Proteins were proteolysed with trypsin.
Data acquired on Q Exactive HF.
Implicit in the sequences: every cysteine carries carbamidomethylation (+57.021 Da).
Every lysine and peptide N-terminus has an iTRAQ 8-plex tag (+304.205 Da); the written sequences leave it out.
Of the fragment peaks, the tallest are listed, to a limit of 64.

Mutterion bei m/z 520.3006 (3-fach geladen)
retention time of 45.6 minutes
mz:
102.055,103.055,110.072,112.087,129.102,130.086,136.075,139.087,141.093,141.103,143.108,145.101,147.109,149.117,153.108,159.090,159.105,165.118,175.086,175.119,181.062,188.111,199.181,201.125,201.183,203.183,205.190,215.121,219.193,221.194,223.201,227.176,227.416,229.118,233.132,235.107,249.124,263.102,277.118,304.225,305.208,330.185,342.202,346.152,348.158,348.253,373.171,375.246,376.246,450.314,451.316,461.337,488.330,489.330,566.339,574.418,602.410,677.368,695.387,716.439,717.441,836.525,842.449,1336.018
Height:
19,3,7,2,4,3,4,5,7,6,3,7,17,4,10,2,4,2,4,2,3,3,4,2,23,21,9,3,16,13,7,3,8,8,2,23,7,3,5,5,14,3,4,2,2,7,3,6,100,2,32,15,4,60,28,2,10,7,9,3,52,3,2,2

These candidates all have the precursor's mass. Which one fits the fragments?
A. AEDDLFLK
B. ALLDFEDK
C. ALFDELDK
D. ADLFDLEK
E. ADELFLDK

B, i.e. ALLDFEDK. Matched fragment ions of the b and y series: 2 for A, 8 for B, 4 for C, 2 for D and 3 for E.

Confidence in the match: high
Peak identities: {"451.316": "y1", "566.339": "y2", "695.387": "y3", "842.449": "y4", "376.246": "b1", "489.330": "b2", "602.410": "b3", "717.441": "b4", "677.368": "y3-H2O", "348.253": "a1", "461.337": "a2", "574.418": "a3", "229.118": "internal-LD", "235.107": "internal-DF-CO", "263.102": "internal-DF", "277.118": "internal-FE", "342.202": "internal-LLD", "102.055": "imm E", "305.208": "cleaved tag"}